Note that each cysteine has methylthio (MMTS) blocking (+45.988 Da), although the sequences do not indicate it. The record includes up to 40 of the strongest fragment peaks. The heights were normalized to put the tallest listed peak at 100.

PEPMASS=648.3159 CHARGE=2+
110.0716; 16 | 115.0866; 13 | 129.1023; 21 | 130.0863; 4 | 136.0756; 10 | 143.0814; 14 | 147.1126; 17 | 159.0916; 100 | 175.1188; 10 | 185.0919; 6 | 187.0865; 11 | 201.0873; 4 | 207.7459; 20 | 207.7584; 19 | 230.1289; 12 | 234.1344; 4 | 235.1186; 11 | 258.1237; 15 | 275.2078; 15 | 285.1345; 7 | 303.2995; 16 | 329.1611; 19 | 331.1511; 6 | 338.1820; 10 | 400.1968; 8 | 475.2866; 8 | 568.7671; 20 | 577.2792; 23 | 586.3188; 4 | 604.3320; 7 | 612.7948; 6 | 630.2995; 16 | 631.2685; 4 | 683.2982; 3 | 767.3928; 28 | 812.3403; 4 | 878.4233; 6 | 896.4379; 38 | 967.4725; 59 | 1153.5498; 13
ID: AAWAEYEAEKK [high]
Theoretical neutral mass: 1294.6194 Da
Precursor mass error: -1.6 ppm
Backbone bonds with an ion: 9 of 10
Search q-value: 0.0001
Protein's organism: Mus musculus
Observed mass: 1294.617 Da
Order not shown by the fragments: A8-E9
Peak annotations: [(159.0916, "immonium W"), (967.4725, "y8"), (896.4379, "y7"), (767.3928, "y6"), (577.2792, "y9²⁺"), (129.1023, "y1-H2O"), (568.7671, "y9-NH3²⁺"), (329.1611, "b3"), (147.1126, "y1"), (258.1237, "internal AW"), (275.2078, "y2"), (143.0814, "b2"), (115.0866, "a2"), (1153.5498, "y9"), (230.1289, "internal AW-CO"), (136.0756, "immonium Y"), (475.2866, "y4"), (400.1968, "b4"), (604.3320, "y5"), (612.7948, "y10²⁺"), (878.4233, "y7-H2O"), (586.3188, "y5-H2O"), (130.0863, "y1-NH3"), (201.0873, "internal AE")]

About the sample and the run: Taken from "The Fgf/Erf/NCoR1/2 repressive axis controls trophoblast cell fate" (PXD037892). The sample was sourced from Mus musculus. Digestion of the proteins employed trypsin. Fragmentation type: HCD.